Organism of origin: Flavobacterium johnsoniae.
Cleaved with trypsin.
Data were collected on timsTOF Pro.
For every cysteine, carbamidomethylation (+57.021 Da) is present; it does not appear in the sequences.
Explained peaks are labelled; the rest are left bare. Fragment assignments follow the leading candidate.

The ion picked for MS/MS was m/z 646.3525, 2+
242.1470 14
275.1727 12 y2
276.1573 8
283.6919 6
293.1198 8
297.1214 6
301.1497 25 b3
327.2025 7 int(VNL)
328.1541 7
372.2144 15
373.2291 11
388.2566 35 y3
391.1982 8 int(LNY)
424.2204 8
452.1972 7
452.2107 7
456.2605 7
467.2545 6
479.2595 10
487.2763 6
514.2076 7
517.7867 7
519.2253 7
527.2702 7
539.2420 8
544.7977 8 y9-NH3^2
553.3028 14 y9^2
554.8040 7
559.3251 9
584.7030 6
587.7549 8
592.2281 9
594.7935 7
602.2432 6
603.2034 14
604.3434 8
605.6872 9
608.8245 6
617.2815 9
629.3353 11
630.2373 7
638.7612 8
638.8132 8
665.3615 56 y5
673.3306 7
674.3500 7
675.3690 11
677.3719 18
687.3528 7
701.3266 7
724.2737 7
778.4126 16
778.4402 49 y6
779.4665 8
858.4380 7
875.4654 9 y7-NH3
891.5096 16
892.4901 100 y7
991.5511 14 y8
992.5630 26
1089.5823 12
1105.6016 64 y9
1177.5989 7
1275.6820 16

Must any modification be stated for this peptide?
No modification to report.

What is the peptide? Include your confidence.
SVNVNLNYIQK - high, 99%